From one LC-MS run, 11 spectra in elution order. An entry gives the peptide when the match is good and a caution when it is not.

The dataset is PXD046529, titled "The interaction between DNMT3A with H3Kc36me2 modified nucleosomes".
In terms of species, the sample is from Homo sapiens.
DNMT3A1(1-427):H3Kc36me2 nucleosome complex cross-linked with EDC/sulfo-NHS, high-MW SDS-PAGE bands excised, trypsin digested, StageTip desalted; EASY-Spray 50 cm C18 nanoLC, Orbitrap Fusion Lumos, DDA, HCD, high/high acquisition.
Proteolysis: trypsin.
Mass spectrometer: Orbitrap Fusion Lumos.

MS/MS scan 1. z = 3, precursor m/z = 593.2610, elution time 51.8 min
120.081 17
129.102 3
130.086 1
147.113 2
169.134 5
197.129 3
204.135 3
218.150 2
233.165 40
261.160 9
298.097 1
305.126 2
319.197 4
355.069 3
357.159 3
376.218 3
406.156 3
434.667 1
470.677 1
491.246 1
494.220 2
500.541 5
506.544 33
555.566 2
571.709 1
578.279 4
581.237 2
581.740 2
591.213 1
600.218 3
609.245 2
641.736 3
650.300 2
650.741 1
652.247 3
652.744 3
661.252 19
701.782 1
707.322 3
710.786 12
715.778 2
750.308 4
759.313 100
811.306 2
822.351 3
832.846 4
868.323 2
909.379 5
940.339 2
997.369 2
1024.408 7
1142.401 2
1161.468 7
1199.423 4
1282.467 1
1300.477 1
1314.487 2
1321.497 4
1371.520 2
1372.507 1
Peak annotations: y1 at 147.113; y2 at 218.150; y3 at 319.197; y4 at 491.246; y5 at 578.279; y6 at 707.322; y7 at 822.351; y8 at 909.379; y9 at 1024.408; y10 at 1161.468; y10(2+) at 581.237; y11 at 1321.497; y11(2+) at 661.252; y12(2+) at 710.786; y13(2+) at 759.313; y13(3+) at 506.544; y14(2+) at 832.846; y14(3+) at 555.566; b2 at 261.160; y1-18 at 129.102; y1-17 at 130.086; y11-18(2+) at 652.247; y11-17(2+) at 652.744; y12-18(2+) at 701.782; y13-18(2+) at 750.308; a2 at 233.165; internal-PV-28 at 169.134; internal-PV at 197.129; internal-C(cam)H at 298.097; internal-PVC(cam) at 357.159; internal-PVC(cam)H at 494.220; internal-PVC(cam)HD at 609.245; Imm-F at 120.081; y10(2+) M+1 at 581.740
Call: LFPVC(cam)HDSDESD(cam)TAK
P(correct): 0.70

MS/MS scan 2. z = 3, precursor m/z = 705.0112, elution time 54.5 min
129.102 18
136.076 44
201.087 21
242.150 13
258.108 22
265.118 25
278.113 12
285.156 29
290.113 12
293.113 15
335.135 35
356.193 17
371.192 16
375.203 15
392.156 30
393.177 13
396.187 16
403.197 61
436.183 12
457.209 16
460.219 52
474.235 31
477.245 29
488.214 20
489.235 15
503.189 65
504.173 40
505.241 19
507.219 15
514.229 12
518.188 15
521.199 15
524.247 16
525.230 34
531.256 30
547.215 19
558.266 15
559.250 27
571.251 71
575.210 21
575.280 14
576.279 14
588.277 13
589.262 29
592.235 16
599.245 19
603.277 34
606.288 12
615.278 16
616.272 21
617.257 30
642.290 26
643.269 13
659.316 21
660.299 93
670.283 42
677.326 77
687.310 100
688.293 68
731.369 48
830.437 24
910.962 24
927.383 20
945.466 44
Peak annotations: y6 at 575.280; y8 at 731.369; y9 at 830.437; y10 at 945.466; y17(2+) at 910.962; b2 at 293.113; b7 at 927.383; y1-18 at 129.102; b9-17(2+) at 576.279; a2 at 265.118; Imm-Y at 136.076
Call: YENGK(cam)YDIKDVGVDNAGAK
P(correct): 0.20
Competing matches: YENGKYD(cam)IKDVGVDNAGAK - 0.10
These differ only in where the modification sits.

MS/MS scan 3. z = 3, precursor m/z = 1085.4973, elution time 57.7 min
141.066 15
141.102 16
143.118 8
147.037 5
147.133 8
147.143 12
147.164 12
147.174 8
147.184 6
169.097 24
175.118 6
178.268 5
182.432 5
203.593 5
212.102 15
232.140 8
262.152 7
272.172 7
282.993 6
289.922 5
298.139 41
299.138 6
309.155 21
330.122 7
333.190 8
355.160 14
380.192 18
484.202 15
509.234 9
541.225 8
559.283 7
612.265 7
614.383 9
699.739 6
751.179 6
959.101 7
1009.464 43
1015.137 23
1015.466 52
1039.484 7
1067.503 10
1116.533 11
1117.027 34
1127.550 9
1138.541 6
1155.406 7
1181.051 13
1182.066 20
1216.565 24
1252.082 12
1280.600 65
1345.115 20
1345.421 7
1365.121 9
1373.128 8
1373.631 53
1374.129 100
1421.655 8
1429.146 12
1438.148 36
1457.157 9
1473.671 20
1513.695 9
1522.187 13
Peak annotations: y1 at 175.118; y2 at 232.140; y18(2+) at 1009.464; y20(2+) at 1116.533; y21(2+) at 1181.051; y22(2+) at 1216.565; y23(2+) at 1252.082; y24(2+) at 1280.600; y25(2+) at 1345.115; y26(2+) at 1373.631; y27(2+) at 1438.148; y28(2+) at 1473.671; y29(2+) at 1522.187; y29(3+) at 1015.137; b2 at 141.066; b3 at 212.102; b4 at 309.155; b5 at 380.192; b6 at 509.234; y26-17(2+) at 1365.121; y27-18(2+) at 1429.146; internal-AP-28 at 141.102; internal-AP at 169.097; internal-PAE at 298.139; internal-PAEG at 355.160; internal-PAEGE at 484.202; internal-PAEGEG at 541.225; y29(3+) M+1 at 1015.466; y26(2+) M+1 at 1374.129
Call: (+26)-GGAPAEGEGAAETLPEASRAVENGC(cam)C(cam)TPKEGR
P(correct): 0.40

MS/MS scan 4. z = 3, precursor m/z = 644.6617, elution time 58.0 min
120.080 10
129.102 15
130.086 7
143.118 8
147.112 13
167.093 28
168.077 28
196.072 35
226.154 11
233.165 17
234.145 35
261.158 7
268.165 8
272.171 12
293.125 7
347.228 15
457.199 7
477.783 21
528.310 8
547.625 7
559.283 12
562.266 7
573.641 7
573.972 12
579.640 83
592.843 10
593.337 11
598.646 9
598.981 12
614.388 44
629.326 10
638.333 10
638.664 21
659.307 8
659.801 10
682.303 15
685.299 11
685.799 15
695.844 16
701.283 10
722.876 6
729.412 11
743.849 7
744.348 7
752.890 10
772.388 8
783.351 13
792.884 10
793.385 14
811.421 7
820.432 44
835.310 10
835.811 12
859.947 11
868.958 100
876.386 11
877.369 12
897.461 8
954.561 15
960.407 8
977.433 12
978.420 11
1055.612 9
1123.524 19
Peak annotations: none made
Call: unassigned

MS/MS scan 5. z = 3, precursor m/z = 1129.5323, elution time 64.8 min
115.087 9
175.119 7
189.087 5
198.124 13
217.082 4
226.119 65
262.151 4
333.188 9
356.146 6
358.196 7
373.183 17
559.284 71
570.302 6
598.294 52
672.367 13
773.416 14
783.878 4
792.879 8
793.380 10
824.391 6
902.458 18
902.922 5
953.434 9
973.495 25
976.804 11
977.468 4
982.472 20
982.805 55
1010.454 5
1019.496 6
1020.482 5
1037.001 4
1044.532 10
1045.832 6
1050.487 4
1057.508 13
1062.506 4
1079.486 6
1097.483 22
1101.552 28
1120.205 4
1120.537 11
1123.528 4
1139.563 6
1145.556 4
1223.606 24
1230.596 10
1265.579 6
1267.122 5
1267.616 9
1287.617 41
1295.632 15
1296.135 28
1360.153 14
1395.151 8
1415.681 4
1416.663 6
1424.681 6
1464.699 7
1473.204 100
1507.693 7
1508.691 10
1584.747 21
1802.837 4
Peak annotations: none made
Call: no confident match

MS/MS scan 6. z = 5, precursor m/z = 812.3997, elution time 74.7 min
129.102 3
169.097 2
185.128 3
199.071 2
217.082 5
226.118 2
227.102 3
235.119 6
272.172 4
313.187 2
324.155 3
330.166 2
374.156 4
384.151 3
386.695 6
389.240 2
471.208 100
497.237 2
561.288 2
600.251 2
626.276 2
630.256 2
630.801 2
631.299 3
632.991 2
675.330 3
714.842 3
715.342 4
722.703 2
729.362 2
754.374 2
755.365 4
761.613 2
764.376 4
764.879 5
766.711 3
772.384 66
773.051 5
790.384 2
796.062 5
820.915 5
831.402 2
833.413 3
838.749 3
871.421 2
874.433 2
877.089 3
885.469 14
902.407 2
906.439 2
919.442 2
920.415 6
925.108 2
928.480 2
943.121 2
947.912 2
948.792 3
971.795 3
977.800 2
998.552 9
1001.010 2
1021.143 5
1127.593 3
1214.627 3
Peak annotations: y3 at 389.240; y5 at 561.288; y6 at 675.330; y7 at 772.384; y7(2+) at 386.695; y8 at 885.469; y9 at 998.552; y10 at 1127.593; y11 at 1214.627; b2 at 235.119; b9 at 920.415; b12(2+) at 630.801; b14(2+) at 714.842; b15(2+) at 764.376; b16(2+) at 820.915; b18(2+) at 928.480; b25(3+) at 877.089; b27(3+) at 925.108; b28(3+) at 948.792; b29(3+) at 977.800; y1-18 at 129.102; y7-18 at 754.374; y7-17 at 755.365; b9-18 at 902.407; internal-PA at 169.097; internal-ES-18 at 199.071; internal-ES at 217.082; internal-KSP at 313.187; internal-SEL at 330.166; internal-PNGD at 384.151; internal-PNGDL at 497.237; internal-PNGDLE at 626.276; b12(2+) M+1 at 631.299; b14(2+) M+1 at 715.342; b15(2+) M+1 at 764.879
Call: HPPVESGDTPKDPAVISKSPSMAQD(cam)SGASELLPNGDLEK
P(correct): 0.30
Competing matches: HPPVESGDTPKDPAVISK(cam)SPSMAQDSGASELLPNGDLEK - 0.25; HPPVESGDTPKDPAVISKSPSM(cam)AQDSGASELLPNGDLEK - 0.15
These differ only in where the modification sits.

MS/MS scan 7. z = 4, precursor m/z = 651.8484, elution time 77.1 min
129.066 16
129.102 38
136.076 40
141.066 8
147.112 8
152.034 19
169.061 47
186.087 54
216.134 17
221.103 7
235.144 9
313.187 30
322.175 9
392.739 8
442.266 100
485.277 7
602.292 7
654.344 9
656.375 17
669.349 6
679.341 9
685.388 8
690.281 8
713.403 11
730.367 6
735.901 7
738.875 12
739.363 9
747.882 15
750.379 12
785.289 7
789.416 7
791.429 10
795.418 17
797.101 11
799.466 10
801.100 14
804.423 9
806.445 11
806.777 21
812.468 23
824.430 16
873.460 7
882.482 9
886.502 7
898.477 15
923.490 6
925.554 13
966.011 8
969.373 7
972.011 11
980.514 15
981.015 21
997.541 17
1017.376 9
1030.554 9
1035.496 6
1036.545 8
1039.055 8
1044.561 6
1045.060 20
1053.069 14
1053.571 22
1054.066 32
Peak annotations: none made
Call: not identified

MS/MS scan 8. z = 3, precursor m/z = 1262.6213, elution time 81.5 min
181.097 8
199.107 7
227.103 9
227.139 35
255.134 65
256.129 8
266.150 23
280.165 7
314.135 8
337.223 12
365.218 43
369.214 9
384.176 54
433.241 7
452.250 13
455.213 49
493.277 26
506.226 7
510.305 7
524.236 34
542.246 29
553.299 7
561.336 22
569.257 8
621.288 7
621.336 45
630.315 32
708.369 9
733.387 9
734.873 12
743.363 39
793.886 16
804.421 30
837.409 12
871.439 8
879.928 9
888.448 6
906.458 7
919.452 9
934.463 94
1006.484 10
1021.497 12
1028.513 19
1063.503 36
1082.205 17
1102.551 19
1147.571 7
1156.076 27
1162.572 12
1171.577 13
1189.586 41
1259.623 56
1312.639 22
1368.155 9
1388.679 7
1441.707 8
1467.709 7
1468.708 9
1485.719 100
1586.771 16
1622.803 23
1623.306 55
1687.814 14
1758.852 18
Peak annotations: y4 at 433.241; y5 at 561.336; y7 at 733.387; y8 at 804.421; y9 at 919.452; y10 at 1006.484; y11 at 1063.503; y13(2+) at 630.315; y15 at 1485.719; y15(2+) at 743.363; y16 at 1586.771; y16(2+) at 793.886; y17 at 1687.814; y18 at 1758.852; y18(2+) at 879.928; y21(2+) at 1028.513; y24(2+) at 1156.076; y27(2+) at 1312.639; y33(2+) at 1622.803; b2 at 255.134; b3 at 384.176; b4 at 455.213; b5 at 542.246; b9 at 906.458; b11 at 1162.572; b12 at 1259.623; y15-18 at 1467.709; y24-17(2+) at 1147.571; y28-17(2+) at 1368.155; b5-18 at 524.236; b6-18 at 621.288; b9-18 at 888.448; a2 at 227.139; internal-PT-18 at 181.097; internal-PT at 199.107; internal-PE at 227.103; internal-ASP at 256.129; internal-PPA at 266.150; internal-PTD at 314.135; internal-PPAV at 365.218; internal-PTVA at 369.214; internal-PPAVQ at 493.277; internal-PASPTV at 553.299; internal-PTDPAS at 569.257; internal-PPAVQQ at 621.336; y15-18 M+1 at 1468.708; y33(2+) M+1 at 1623.306
Call: (+26)-VEEASPPAVQQPTDPASPTVATTPEPVGSDAGDKNATK
P(correct): 0.90

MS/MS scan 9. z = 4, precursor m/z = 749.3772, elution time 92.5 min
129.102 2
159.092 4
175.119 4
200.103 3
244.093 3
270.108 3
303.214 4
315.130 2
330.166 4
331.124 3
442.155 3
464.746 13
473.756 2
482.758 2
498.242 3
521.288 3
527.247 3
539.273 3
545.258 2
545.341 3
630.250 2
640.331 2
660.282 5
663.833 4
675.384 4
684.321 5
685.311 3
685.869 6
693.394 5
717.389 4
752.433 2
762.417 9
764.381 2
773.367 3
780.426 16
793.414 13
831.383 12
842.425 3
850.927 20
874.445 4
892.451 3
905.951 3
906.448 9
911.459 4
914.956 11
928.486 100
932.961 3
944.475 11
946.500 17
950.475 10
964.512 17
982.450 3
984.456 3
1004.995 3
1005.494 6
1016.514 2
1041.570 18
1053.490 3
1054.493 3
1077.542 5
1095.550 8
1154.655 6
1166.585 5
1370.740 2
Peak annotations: y1 at 175.119; y2 at 303.214; y4 at 545.341; y6 at 717.389; y8 at 928.486; y8(2+) at 464.746; y9 at 1041.570; y9(2+) at 521.288; y10 at 1154.655; y12 at 1370.740; y12(2+) at 685.869; y15(2+) at 793.414; y16(2+) at 850.927; y17(2+) at 914.956; y18(2+) at 950.475; b7 at 693.394; b8 at 780.426; b10 at 964.512; b10(2+) at 482.758; b11 at 1095.550; b12 at 1166.585; y8-17 at 911.459; y17-18(2+) at 905.951; y17-17(2+) at 906.448; b7-18 at 675.384; b8-18 at 762.417; b10-18 at 946.500; b10-18(2+) at 473.756; b11-18 at 1077.542; b11-18(2+) at 539.273; a8 at 752.433; internal-AQ at 200.103; internal-QD at 244.093; internal-AQD at 315.130; internal-SEL at 330.166; internal-QDS at 331.124
Call: D(-h2o)PAVISKSPSMAQDSGASELLPNGDLEKR
P(correct): 0.40
Competing matches: DPAVIS(-h2o)KSPSMAQDSGASELLPNGDLEKR - 0.35; DPAVISKS(-h2o)PSMAQDSGASELLPNGDLEKR - 0.05
These differ only in where the modification sits.

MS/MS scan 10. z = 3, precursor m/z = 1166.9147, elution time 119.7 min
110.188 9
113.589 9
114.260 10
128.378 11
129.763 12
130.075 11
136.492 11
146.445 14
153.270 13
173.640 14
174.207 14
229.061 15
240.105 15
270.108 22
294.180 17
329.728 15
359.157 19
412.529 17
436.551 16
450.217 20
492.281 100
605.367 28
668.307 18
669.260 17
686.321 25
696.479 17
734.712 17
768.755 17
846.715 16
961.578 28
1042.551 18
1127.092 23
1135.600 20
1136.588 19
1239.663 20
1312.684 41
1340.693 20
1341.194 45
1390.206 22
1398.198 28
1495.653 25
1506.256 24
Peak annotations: y2 at 294.180; y4 at 492.281; y5 at 605.367; y9 at 961.578; y11 at 1239.663; y19(2+) at 1042.551; y20(2+) at 1135.600; y23(2+) at 1312.684; y24(2+) at 1341.194; y25(2+) at 1398.198; b4 at 359.157; y20-17(2+) at 1127.092; b3-18 at 270.108; b7-18 at 686.321
Call: GETAMTINGPWAWSNIDTSKVN(deam)YGVTVLPTFK
P(correct): 0.85

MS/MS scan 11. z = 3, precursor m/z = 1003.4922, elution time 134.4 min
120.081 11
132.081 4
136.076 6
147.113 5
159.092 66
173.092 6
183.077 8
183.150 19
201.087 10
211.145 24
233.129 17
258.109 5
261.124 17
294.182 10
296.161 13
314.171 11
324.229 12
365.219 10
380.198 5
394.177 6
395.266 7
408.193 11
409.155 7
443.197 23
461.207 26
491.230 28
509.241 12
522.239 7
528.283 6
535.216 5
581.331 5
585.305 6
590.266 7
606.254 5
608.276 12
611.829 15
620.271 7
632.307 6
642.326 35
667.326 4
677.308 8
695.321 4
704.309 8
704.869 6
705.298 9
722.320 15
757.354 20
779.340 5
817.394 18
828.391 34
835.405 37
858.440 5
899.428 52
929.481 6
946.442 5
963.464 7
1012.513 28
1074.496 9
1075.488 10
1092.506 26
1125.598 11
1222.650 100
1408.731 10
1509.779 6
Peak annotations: y1 at 147.113; y2 at 294.182; y3 at 365.219; y4 at 528.283; y5 at 585.305; y6 at 642.326; y7 at 757.354; y8 at 828.391; y9 at 899.428; y10 at 1012.513; y11 at 1125.598; y12 at 1222.650; y12(2+) at 611.829; y13 at 1408.731; y13(2+) at 704.869; y14 at 1509.779; b2 at 201.087; b3 at 314.171; b4 at 461.207; b5 at 608.276; b6 at 722.320; b7 at 835.405; b8 at 963.464; b9 at 1092.506; b2-18 at 183.077; b3-18 at 296.161; b4-18 at 443.197; b5-18 at 590.266; b6-18 at 704.309; b6-17 at 705.298; b7-18 at 817.394; b8-17 at 946.442; b9-18 at 1074.496; b9-17 at 1075.488; a2 at 173.092; internal-PL-28 at 183.150; internal-PL at 211.145; internal-PY-28 at 233.129; internal-QE at 258.109; internal-PY at 261.124; internal-PLI at 324.229; internal-PLIA at 395.266; internal-PYF at 408.193; internal-M(ox)FN at 409.155; internal-PYFT at 509.241; internal-LM(ox)FN at 522.239; internal-PLIAAD at 581.331; internal-PYFTW at 695.321; Imm-F at 120.081; Imm-Y at 136.076; Imm-W at 159.092
Call: (ac)-SALM(ox)FNLQEPYFTWPLIAADGGYAFK
P(correct): 0.80